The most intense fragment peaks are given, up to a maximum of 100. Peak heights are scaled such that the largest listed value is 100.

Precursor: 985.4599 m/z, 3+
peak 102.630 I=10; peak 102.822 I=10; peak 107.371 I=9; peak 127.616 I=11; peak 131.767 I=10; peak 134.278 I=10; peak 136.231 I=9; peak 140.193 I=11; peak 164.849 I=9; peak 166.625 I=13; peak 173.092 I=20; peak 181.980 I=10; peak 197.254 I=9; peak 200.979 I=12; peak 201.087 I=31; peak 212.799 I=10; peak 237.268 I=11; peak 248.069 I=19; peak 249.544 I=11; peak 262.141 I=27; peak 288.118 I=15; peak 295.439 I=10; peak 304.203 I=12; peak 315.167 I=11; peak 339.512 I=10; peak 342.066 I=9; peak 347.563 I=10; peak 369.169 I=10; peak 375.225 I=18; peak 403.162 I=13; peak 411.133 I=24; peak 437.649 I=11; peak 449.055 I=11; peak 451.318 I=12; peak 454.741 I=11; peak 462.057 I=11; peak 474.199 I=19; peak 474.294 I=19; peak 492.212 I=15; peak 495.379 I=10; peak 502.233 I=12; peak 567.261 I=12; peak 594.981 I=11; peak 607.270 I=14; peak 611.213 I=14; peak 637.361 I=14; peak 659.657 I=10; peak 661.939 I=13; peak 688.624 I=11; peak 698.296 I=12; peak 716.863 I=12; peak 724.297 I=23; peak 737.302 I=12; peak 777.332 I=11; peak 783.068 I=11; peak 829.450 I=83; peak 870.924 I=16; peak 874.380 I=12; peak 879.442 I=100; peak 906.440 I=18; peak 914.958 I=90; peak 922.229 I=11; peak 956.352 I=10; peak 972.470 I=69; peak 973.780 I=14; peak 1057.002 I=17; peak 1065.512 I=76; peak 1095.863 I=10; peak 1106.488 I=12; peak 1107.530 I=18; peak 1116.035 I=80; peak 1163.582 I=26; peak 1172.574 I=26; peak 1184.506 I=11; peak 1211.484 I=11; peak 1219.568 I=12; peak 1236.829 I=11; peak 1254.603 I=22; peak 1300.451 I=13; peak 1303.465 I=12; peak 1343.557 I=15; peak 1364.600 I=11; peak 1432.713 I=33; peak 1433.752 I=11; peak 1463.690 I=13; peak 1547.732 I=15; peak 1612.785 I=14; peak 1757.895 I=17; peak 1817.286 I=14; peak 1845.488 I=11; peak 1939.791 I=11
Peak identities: y2 at 262.14; y3 at 375.23; y4 at 474.29; y5 at 637.36; y13 at 1432.71; y13++ at 716.86; y14 at 1547.73; y16 at 1757.90; y16++ at 879.44; y17++ at 914.96; y18++ at 972.47; y19++ at 1065.51; y20++ at 1116.04; y21++ at 1172.57; b2 at 201.09; b3 at 288.12; b5 at 611.21; b6 at 724.30; y16-NH3++ at 870.92; y17-NH3++ at 906.44; y19-NH3++ at 1057.00; y20-NH3++ at 1107.53; y21-H2O++ at 1163.58; a2 at 173.09; internal SC[+57.0215] at 248.07; internal TWD at 403.16; internal SC[+57.0215]Y at 411.13; internal TWDA at 474.20
Sequence: AESC[+57.0215]YLTWDAPLDNGGSEITHYVIDK [0.99]
Mods: carbamidomethylation on C4 | Calculated monoisotopic mass: 2953.3440 Da | Precursor error: +4.7 ppm | Intensity explained: 52% | From protein: Titin (TTN, Q8WZ42) | Stretches of unproven order: A1-E2, C4-Y5, P11-L12, N14-H21, D25-K26

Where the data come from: The biological source of the sample is Homo sapiens. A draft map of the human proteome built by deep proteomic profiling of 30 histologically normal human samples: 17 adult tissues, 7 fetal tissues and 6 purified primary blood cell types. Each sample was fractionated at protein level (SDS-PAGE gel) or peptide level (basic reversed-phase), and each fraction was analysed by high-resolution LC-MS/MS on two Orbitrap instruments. Recorded for this sample: clinical group: histologically normal; time: adult; material: heart; extract: basic reversed-phase peptide fractionation; method: basic reversed-phase fractionation, LTQ Orbitrap Velos; fraction: 07. Protein digestion was performed with trypsin. The data were collected using HCD fragmentation.